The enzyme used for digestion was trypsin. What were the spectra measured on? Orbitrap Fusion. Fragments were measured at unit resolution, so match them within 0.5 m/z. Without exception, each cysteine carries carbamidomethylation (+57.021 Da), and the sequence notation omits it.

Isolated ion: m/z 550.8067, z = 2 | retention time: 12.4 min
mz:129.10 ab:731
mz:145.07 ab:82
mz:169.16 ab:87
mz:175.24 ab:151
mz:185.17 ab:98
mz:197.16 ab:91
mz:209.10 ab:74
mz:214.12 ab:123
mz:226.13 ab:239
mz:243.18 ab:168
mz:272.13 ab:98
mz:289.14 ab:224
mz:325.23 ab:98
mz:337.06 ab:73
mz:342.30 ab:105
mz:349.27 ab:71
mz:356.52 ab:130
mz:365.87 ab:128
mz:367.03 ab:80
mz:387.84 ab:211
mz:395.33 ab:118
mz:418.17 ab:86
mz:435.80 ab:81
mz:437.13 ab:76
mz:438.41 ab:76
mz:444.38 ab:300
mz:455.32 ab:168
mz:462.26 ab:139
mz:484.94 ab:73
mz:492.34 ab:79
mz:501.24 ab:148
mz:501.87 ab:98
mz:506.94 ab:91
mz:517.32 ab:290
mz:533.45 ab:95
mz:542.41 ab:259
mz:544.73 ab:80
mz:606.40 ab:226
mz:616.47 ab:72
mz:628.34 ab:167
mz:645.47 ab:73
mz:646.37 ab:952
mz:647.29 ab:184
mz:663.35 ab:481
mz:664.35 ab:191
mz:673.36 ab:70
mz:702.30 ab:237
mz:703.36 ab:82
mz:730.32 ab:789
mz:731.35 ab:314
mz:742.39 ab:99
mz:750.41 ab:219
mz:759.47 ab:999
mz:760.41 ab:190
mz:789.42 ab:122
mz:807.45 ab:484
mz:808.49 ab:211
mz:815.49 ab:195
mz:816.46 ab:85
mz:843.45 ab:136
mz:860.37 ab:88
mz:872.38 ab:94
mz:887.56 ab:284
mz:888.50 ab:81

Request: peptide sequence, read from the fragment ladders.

The precursor's neutral mass is 1099.599 Da, given m/z 550.8067 and charge 2+.

Reading the y ions from the C-terminus, with water plus a proton (19.018) as the start:
y1 175.24: +156.22 = R
y2 289.14: +113.90 = N
y3 418.17: +129.03 = E
y4 517.32: +99.15 = V
y5 646.37: +129.05 = E
y6 759.47: +113.10 = L/I
y7 887.56: +128.09 = K/Q
Whole peptide (MH+) minus the last y ion: 213.05 = a gap consistent with G + R, or N + V

The b ladder begins at 1.007 (a proton) and is read from the N-terminus:
b2 214.12: +213.11 = a gap consistent with G + R, or N + V
b3 342.30: +128.18 = K/Q
b4 455.32: +113.02 = L/I

Reading, N- to C-terminus: (213.11 Da)(K/Q)LEVENR (unresolved stretches are given as masses). Mass does not tell L from I, so L stands for either.

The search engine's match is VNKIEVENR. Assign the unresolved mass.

213.11: VN, 213.111 by calculation
Peptide mass: 1099.599 Da (calculated).

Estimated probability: 99%
Marked peaks:
y_1: 175.24
y_2: 289.14
y_3: 418.17
y_4: 517.32
y_5: 646.37
y_6: 759.47
y_7: 887.56
y_7(2+): 444.38
b_2: 214.12
b_3: 342.30
b_4: 455.32
y_2-NH3: 272.13
y_5-H2O: 628.34
y_6-NH3: 742.39
y_8-H2O(2+): 492.34
b_2-NH3: 197.16
b_3-NH3: 325.23
b_4-NH3: 438.41
y_5 13C: 647.29
y_6 13C: 760.41
y_7 13C: 888.50